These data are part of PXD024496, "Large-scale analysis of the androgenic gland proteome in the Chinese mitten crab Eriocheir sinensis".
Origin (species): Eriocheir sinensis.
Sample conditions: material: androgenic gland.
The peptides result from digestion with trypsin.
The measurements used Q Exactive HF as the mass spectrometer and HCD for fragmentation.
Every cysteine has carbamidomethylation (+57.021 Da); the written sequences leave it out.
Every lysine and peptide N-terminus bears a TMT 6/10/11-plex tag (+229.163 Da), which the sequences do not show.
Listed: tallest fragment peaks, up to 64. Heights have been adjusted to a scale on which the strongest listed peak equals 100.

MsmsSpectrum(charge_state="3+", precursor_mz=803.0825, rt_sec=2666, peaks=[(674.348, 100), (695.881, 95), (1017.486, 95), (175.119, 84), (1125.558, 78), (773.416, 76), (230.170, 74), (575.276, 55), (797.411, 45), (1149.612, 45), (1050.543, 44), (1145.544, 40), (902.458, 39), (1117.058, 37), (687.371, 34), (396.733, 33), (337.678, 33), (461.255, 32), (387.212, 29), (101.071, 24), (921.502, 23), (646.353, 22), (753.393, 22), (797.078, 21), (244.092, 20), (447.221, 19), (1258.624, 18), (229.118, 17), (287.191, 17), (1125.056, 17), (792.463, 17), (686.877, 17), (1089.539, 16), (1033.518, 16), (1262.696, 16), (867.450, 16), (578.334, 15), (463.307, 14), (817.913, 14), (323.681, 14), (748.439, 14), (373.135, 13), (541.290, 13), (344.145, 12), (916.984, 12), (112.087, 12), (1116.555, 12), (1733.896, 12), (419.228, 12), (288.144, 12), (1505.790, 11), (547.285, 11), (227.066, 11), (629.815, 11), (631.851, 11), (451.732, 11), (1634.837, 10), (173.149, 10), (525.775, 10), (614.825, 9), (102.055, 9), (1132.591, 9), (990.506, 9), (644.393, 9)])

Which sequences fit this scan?
GCQVVEDQLVEEMKER (very strong)

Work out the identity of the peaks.
674.35 b4, 695.88 y9²⁺, 1017.49 b7, 175.12 y1, 773.42 b5, 230.17 intact tag, 575.28 b3, 797.41 parent-NH3³⁺, 1149.61 y7, 1050.54 y6, 1145.54 b8, 902.46 b6, 1117.06 b15²⁺, 687.37 y9-NH3²⁺, 396.73 y4²⁺, 461.26 y5²⁺, 101.07 Q immonium, 921.50 y5, 646.35 a4, 753.39 y10²⁺, 797.08 parent-H2O³⁺, 244.09 internal DQ, 447.22 b2, 1258.62 b9, 229.12 internal VE, 287.19 b1, 792.46 y4, 686.88 y9-H2O²⁺, 1033.52 y6-NH3, 1262.70 y8, 867.45 y12²⁺, 817.91 y11²⁺, 373.14 internal EDQ, 344.15 internal VED, 916.98 y13²⁺, 112.09 R-NH3 immonium, 1733.90 y12, 419.23 a2, 1505.79 y10, 547.29 a3, 631.85 y8²⁺, 1634.84 y11, 525.78 y6²⁺, 102.06 E immonium, 1132.59 y7-NH3, 644.39 y3-NH3

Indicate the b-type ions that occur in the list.
b1, b2, b3, b4, b5, b6, b7, b8, b9 and b15.

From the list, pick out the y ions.
y1, y4, y5, y6, y7, y8, y9, y10, y11, y12 and y13.

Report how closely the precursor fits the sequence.
-1.3 ppm, based on a calculated m/z of 803.0836.